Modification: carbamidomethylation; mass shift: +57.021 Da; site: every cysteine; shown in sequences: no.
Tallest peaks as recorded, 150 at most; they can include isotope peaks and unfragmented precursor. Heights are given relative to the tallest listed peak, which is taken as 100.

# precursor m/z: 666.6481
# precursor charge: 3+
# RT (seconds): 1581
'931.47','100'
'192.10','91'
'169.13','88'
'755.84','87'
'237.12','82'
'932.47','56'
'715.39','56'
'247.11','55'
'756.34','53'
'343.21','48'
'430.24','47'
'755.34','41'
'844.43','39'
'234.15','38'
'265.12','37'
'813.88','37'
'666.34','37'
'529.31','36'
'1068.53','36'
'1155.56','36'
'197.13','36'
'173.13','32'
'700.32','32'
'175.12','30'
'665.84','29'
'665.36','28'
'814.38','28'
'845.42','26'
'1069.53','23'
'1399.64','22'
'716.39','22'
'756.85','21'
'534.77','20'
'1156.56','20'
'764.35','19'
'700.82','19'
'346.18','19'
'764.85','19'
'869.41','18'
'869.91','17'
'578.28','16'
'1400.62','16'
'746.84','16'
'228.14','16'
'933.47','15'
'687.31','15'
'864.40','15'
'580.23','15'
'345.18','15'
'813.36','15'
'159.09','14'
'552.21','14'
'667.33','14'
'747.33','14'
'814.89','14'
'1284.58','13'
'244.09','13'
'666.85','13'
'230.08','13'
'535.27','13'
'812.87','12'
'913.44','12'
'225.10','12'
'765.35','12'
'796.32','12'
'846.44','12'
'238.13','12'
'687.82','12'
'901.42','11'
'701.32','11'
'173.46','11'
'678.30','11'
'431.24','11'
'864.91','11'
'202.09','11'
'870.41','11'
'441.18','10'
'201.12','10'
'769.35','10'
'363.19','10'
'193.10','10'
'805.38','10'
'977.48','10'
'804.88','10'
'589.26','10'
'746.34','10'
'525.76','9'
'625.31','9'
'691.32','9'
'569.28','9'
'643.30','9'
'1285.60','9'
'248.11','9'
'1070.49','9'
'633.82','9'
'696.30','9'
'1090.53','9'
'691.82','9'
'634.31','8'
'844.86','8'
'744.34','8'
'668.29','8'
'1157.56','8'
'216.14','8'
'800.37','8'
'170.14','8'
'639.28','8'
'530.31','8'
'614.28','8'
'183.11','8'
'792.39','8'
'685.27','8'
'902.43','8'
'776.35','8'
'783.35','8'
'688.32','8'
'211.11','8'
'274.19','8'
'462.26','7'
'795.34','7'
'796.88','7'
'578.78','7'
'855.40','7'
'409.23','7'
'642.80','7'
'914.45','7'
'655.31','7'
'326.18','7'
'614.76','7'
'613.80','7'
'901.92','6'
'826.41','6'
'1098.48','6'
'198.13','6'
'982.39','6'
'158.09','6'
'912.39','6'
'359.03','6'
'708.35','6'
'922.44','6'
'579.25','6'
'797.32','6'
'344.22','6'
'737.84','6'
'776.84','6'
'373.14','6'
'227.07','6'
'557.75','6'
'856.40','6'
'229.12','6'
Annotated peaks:
  234.15 y2+
  363.19 y3+
  462.26 y4+
  625.31 y5+
  776.35 y12++
  844.86 y13++
  901.42 y14++
  197.13 b2+
  613.80 b10++
  687.31 b11++
  216.14 y2-H2O+
  345.18 y3-H2O+
  708.35 y6-CH4SO+
  755.34 y6-NH3+
  855.40 y7-H2O+
  812.87 y13-CH4SO++
  869.41 y14-CH4SO++
  678.30 b11-H2O++
  169.13 a2+
  170.14 a2+ iso1
  687.82 b11++ iso1
  688.32 b11++ iso2
  856.40 y7-H2O+ iso1
  869.91 y14-CH4SO++ iso1
  870.41 y14-CH4SO++ iso2
  901.92 y14++ iso1
Best hit: [Delta:H(2)C(2)]-AVIHYRDDETM[Oxidation]YVESK - 35%
Observed mass: 1996.922 Da

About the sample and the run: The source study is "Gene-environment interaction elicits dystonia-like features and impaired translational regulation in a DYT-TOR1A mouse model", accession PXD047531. Sample from Mus musculus. Sample details: material: cerebral cortex; treatment: naive (no nerve injury); fraction: 5. The digestion used trypsin. The spectra come from Orbitrap Fusion, and fragmentation was by HCD.